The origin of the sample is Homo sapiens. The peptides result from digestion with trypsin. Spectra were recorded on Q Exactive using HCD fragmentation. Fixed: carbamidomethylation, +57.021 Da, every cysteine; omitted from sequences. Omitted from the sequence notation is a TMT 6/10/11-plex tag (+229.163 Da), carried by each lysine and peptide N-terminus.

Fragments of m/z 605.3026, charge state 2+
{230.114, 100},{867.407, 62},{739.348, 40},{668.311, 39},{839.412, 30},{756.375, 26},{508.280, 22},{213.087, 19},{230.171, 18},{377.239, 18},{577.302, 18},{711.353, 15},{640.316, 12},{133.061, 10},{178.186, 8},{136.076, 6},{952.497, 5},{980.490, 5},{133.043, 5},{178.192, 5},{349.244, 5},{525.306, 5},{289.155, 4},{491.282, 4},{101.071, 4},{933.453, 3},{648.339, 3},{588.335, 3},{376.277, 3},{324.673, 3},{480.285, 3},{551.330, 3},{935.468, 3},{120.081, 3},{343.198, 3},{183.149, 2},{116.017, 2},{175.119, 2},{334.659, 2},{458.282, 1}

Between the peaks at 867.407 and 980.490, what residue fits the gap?
The peaks are 113.083 apart, matching leucine or isoleucine (L/I) with residue mass 113.084.

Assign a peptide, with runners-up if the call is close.
FMCAQLPN
Estimated confidence: almost certain

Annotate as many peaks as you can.
Imm-Q (101.071); Imm-F (120.081); Imm-C(cam) (133.043); y1 (133.061); y2-NH3 (213.087); y2 (230.114); cleaved tag (230.171); y3 (343.198); a1 (349.244); b1 (377.239); a2 (480.285); b2 (508.280); a3 (640.316); b3 (668.311); a4 (711.353); b4 (739.348); a5 (839.412); b5 (867.407); a6 (952.497); b6 (980.490)